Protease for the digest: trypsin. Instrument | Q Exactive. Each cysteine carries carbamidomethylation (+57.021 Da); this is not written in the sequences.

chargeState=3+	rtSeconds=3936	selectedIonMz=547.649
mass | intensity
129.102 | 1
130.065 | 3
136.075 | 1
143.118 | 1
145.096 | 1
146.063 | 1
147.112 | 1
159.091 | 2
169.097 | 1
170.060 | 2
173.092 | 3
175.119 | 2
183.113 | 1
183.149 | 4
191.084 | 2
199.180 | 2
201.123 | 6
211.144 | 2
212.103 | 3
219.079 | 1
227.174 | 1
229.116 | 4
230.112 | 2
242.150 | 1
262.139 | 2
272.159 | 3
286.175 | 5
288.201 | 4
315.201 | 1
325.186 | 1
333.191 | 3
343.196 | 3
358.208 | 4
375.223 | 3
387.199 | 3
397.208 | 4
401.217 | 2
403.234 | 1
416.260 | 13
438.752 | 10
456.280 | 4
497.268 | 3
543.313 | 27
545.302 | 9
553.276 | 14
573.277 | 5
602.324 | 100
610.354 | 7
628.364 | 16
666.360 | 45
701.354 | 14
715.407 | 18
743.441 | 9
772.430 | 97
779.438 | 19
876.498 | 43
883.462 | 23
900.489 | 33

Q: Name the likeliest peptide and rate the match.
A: TALITGALQGIGEGIAR (0.98)

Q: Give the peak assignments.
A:
145.096 → a2
173.092 → b2
175.119 → y1
199.180 → internal-LI-CO
212.103 → internal-TGA-H2O
227.174 → internal-LI
230.112 → internal-TGA
242.150 → internal-LQ
272.159 → internal-ITG
286.175 → b3
343.196 → internal-ITGA
358.208 → y7(2+)
416.260 → y4
545.302 → y5
602.324 → y6
610.354 → b7-H2O
628.364 → b7
715.407 → y7
772.430 → y8
883.462 → y9-NH3
900.489 → y9

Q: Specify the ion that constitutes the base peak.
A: What appears at m/z 602.324 is y6, namely the last 6 residues (GEGIAR), charge 1+.